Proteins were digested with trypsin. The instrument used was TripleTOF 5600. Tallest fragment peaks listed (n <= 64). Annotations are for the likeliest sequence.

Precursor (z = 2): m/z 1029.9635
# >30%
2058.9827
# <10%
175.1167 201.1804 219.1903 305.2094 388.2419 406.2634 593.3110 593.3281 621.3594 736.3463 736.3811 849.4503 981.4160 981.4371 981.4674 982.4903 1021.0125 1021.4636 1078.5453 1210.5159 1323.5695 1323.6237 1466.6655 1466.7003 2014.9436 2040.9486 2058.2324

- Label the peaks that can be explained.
  175.1167 is y1+, 593.3110 is y5+, 981.4371 is y8+, 1210.5159 is y10+, 1323.6237 is y11+, 406.2634 is b1+, 621.3594 is b3+, 736.3811 is b4+, 849.4503 is b5+, 1078.5453 is b7+, 1466.6655 is b10+, 1021.4636 is p-NH3++, 2058.9827 is p+

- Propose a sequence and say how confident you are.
  (itraq8)-TTNDINDSWDSMISR
Assignment confidence: almost certain